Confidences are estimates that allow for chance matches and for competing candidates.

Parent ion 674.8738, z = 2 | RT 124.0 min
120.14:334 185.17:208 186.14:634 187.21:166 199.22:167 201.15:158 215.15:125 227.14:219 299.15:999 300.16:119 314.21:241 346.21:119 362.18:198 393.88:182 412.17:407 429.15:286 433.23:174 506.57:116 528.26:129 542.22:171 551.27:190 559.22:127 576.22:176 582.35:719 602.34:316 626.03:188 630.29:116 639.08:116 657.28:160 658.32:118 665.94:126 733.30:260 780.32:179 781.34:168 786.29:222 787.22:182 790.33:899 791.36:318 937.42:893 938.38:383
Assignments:
immonium F: 120.14
b2: 186.14
b3: 299.15
b4: 412.17
y5-NH3: 528.26
b5: 559.22
y11++: 582.35
y6: 602.34
p-H2O++: 665.94
y7: 733.30
b8-H2O: 786.29
y8: 790.33
y8 isotope: 791.36
y9: 937.42
y9 isotope: 938.38
Best hit: [Carbamidomethyl]-AGLLFGMGLSGIR [favoured, 70%] or another sequence or form [outside chance, 30%]
Neutral mass: 1347.733 Da

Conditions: Digestion was done with trypsin. Spectra were acquired by HCD fragmentation. Fragment tolerance: 0.5 m/z.